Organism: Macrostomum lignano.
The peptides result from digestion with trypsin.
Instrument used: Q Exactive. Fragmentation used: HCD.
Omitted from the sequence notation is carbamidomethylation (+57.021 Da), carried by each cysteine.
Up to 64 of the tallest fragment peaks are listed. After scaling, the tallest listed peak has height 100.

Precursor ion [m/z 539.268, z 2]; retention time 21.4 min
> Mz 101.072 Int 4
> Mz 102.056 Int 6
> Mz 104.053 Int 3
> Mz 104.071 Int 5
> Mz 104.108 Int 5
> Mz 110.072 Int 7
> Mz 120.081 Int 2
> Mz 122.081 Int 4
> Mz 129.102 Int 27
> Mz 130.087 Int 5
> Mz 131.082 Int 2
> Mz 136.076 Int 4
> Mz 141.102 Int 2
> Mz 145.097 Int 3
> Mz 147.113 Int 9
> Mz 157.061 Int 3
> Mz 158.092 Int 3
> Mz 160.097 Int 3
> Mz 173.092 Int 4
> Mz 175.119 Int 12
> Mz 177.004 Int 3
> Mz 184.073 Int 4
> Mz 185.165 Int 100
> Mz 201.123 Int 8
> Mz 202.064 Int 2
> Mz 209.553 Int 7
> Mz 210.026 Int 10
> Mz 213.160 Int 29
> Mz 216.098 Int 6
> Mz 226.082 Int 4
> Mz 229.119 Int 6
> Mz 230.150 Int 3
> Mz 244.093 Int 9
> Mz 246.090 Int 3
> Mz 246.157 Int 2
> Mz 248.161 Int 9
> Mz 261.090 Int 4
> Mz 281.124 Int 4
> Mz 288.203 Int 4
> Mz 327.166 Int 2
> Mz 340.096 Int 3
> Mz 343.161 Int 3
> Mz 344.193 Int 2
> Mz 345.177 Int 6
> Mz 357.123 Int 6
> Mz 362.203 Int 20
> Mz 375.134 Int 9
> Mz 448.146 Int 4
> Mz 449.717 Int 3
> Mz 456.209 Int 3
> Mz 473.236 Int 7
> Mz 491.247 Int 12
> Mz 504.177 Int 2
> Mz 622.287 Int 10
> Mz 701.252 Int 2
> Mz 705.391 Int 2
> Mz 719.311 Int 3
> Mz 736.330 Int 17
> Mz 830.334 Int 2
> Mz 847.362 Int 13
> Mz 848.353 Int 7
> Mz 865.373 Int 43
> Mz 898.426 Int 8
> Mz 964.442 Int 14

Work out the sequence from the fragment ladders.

At charge 2+, a precursor m/z of 539.268 gives a neutral mass of 1076.521 Da.

The y-ion series, read from the C-terminus, with a start of 19.018 (water plus a proton):
y1 147.113: +128.095 = K
y2 248.161: +101.048 = T
y3 362.203: +114.042 = N
y4 491.247: +129.044 = E
y5 622.287: +131.040 = M
y6 736.330: +114.043 = N
y7 865.373: +129.043 = E
y8 964.442: +99.069 = V
What remains between the final y ion and the whole peptide (MH+)? 113.09 = L/I

The matching sequence is IVENMENTK, which has a calculated mass of 1076.517 Da. The steps do not tell L from I, so the letters chosen there are not shown by the ladders.

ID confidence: 99%
Explained peaks:
ion	m/z
Imm-E	102.056
Imm-M	104.053
y1-H2O	129.102
y1-NH3	130.087
y1	147.113
a2	185.165
internal VE-CO	201.123
b2	213.160
internal NT	216.098
internal EN-H2O	226.082
internal VE	229.119
y2-H2O	230.150
internal EN	244.093
internal NM	246.090
y2	248.161
internal ME	261.090
internal VEN	343.161
y3-H2O	344.193
y3-NH3	345.177
internal ENM-H2O	357.123
y3	362.203
internal ENM	375.134
y4-H2O	473.236
y4	491.247
internal ENME	504.177
y5	622.287
y6	736.330
y7-H2O	847.362
y7-NH3	848.353
y7	865.373
y8	964.442